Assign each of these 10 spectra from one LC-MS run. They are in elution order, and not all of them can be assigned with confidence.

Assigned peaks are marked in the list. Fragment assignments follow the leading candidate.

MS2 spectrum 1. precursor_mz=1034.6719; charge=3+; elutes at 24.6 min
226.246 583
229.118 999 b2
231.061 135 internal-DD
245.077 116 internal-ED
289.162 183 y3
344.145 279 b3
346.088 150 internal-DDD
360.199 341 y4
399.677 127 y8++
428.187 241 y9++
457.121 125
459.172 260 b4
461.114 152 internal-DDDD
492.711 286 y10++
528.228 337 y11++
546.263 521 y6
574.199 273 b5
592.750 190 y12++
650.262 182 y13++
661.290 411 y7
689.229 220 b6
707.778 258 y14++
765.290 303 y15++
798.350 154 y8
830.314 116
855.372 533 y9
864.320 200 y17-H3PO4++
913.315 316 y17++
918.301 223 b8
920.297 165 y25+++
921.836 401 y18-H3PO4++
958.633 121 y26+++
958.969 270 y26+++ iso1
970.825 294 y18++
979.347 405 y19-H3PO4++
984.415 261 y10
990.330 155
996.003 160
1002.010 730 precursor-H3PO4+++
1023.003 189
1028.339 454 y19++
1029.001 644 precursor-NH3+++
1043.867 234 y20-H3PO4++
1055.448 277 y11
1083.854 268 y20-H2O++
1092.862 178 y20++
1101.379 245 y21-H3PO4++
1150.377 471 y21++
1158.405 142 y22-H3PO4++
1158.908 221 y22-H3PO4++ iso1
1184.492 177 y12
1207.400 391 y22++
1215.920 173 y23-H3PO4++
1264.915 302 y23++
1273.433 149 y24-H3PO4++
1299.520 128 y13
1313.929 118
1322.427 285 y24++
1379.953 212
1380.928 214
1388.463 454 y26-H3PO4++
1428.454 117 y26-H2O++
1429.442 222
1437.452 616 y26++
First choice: VEDDDDNDEDDS[Phospho]EDDDEAEGHDGEAGGR (99%)

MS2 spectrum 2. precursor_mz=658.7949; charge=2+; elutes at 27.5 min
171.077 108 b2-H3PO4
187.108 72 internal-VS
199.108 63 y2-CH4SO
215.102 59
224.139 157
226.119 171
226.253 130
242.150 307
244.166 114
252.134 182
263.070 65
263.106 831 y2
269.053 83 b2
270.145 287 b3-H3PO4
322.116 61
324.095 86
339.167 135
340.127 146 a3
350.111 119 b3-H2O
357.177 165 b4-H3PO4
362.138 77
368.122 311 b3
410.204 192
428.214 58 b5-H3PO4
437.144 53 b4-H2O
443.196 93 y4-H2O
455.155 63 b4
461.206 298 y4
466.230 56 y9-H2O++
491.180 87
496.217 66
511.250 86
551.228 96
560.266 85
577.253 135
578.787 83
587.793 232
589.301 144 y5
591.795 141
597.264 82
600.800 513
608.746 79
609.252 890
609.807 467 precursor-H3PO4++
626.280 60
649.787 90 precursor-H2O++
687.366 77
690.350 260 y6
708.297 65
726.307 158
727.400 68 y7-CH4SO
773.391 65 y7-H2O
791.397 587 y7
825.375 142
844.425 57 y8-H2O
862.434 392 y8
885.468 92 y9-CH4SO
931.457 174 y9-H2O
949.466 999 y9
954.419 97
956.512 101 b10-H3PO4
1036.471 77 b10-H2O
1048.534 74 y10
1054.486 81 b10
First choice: S[Phospho]TVSATTKPTPM[Oxidation] (55%) or ST[Phospho]VSATTKPTPM[Oxidation] (45%)
The fragments leave the site open.

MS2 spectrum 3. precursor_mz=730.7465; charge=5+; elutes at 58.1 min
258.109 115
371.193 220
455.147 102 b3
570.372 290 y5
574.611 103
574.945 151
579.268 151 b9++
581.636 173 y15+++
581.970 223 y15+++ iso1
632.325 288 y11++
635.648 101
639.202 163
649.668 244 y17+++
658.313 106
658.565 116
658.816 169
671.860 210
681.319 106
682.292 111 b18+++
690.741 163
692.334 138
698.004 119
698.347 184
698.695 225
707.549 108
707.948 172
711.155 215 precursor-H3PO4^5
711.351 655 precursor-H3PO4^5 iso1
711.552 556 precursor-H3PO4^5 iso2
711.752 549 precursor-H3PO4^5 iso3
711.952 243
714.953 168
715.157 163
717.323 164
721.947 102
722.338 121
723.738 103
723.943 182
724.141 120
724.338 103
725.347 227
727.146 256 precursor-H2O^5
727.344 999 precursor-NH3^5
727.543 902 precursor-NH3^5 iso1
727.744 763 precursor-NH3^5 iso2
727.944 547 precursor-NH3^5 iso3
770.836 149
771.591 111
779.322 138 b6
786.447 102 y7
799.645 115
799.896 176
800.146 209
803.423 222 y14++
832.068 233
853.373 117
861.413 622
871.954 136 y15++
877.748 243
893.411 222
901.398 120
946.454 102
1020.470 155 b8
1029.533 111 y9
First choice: MRS[Phospho]PVQLQHGSDATN[Deamidated]GFHTLQPHDQTDGPIKR (80%) or MRS[Phospho]PVQLQHGSDATNGFHTLQPHDQTDGPIKR with an M+1 precursor (10%)
Deamidation and a 13C precursor both add about 1 Da.

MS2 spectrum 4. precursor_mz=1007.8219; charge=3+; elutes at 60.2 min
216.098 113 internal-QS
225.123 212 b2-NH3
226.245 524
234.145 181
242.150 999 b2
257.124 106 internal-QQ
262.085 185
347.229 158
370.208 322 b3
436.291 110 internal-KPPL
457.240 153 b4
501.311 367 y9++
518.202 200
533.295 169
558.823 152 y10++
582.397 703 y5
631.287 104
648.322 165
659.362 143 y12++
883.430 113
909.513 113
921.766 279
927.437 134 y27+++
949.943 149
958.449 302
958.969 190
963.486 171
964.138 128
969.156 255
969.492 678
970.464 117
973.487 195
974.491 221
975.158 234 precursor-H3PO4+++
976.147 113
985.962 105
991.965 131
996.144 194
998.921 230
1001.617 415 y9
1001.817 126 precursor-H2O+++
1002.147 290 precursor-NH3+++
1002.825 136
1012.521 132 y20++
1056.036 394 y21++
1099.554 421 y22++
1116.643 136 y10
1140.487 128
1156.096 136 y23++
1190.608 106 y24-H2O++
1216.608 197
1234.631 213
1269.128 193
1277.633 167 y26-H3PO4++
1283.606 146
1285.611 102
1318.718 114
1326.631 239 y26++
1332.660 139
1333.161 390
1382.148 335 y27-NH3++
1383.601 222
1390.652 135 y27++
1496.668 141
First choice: LQQSS[Phospho]SLSSSSSASSSLSNN[Deamidated]GFSKPPLKK (85%)

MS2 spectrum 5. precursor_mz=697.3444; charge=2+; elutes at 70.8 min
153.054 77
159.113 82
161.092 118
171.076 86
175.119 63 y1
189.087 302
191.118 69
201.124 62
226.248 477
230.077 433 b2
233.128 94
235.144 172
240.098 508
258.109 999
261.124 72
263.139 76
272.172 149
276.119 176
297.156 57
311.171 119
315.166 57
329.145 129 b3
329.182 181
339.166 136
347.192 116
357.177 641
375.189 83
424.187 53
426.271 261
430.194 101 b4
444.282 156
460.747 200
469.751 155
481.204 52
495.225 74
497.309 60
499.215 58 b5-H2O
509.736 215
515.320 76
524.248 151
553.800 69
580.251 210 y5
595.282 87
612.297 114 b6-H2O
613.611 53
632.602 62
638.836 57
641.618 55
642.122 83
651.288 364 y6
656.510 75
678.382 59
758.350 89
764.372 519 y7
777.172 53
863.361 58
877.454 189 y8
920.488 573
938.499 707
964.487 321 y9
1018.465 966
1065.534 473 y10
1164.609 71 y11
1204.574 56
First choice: NN[Deamidated]VTSIIAGC[Carbamidomethyl]TSR (55%) or N[Deamidated]NVTSIIAGC[Carbamidomethyl]TSR (40%)
The fragments leave the site open.

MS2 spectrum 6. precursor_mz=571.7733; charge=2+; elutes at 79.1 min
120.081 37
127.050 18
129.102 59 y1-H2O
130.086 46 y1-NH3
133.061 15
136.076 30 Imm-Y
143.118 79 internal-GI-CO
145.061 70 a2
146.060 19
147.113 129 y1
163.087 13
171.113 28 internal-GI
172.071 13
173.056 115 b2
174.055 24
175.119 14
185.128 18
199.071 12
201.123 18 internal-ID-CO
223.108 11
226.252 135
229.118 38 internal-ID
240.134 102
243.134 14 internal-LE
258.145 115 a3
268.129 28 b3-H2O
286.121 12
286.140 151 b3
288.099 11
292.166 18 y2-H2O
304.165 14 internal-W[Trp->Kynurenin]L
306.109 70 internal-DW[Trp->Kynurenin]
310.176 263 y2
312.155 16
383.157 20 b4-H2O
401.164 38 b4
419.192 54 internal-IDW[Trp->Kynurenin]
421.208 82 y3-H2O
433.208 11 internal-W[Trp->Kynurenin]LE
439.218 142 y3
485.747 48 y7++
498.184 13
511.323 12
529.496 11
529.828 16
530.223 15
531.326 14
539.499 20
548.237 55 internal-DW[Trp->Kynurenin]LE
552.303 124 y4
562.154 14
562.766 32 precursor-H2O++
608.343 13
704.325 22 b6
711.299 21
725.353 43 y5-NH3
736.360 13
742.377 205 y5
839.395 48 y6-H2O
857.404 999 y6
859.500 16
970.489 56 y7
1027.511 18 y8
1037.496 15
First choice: DGIDW[Trp->Kynurenin]LEYK (90%)

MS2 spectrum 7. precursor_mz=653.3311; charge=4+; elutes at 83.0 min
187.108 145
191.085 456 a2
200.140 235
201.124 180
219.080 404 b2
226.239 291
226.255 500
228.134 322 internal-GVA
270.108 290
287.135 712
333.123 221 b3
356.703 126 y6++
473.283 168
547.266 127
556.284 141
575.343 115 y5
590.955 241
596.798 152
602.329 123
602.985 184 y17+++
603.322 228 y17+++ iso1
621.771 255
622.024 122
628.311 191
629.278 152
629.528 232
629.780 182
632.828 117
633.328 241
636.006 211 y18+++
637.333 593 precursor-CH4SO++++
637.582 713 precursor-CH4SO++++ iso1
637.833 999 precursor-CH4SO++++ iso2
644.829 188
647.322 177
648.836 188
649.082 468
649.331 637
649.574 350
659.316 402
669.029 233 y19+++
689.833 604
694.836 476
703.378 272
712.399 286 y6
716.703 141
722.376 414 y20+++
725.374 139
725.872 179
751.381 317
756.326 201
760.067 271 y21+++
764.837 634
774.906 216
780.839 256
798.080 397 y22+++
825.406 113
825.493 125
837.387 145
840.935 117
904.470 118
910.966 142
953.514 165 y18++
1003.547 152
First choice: M[Oxidation]ANLC[Carbamidomethyl]VVSSHTVN[Deamidated]GVAQLHSDILK (50%)

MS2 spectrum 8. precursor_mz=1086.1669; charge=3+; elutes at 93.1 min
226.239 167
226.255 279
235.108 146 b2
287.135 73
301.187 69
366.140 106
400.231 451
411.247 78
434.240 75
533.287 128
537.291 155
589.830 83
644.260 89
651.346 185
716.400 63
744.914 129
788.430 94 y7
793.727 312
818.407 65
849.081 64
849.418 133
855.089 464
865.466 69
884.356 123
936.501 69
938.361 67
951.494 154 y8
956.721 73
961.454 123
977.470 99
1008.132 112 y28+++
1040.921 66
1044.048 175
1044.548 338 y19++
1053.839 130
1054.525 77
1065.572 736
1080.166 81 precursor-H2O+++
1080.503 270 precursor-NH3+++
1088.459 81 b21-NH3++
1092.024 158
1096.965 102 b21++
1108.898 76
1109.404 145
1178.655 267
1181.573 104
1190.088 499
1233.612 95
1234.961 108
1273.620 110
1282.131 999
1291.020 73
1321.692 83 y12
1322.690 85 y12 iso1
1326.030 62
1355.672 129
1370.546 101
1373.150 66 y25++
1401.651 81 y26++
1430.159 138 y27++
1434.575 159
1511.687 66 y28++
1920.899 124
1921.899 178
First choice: SFYGGGGTNM[Oxidation]T[Phospho]PRPSN[Deamidated]LTGAEIYSLNTTPR (55%) or SFYGGGGTN[Deamidated]M[Oxidation]T[Phospho]PRPSNLTGAEIYSLNTTPR (25%)

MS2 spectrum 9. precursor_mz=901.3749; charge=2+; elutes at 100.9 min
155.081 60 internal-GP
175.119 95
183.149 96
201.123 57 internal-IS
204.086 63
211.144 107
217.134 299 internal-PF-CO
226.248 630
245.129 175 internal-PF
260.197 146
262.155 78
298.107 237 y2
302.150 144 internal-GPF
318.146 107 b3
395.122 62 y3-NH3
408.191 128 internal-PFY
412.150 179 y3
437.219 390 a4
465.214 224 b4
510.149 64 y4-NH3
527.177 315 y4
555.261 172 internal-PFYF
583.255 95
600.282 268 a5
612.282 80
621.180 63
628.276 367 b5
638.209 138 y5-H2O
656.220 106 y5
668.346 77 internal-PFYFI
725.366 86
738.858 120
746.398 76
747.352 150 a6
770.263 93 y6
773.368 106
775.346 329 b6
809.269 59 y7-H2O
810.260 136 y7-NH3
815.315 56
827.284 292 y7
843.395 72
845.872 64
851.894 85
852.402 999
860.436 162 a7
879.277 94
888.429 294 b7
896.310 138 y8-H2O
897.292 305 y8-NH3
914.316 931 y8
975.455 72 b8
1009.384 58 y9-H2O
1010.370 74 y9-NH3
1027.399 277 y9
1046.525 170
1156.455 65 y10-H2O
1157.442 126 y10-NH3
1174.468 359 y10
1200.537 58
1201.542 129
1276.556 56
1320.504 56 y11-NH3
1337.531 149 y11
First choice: YGPFYFISGNEDNC[Trioxidation]K (90%)

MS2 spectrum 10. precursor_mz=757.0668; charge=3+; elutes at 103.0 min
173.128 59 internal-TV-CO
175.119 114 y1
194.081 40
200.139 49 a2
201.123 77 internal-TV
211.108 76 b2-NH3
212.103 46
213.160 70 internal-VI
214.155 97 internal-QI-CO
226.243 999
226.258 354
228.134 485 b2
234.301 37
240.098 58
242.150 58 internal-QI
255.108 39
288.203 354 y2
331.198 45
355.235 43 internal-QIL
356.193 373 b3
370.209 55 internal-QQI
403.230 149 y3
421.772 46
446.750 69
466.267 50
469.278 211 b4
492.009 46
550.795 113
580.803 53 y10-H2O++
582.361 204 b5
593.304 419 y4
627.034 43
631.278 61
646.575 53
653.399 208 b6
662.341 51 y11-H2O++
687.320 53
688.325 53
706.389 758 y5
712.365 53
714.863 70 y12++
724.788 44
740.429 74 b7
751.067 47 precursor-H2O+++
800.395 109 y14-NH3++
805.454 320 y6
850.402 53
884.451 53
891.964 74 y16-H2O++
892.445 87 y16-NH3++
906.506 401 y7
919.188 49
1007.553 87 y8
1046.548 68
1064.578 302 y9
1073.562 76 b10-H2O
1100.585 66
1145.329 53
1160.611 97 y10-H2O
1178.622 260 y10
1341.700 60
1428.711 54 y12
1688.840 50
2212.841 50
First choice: VQQILASTSYNGTTVIW[Trp->Kynurenin]DLR (90%)

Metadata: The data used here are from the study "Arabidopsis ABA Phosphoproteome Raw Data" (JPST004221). Species sampled: Arabidopsis thaliana. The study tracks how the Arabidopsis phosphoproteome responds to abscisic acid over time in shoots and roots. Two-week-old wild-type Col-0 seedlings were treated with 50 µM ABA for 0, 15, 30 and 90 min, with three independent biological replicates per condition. Cleavage enzyme: trypsin. Recorded with HCD fragmentation (instrument: Q Exactive).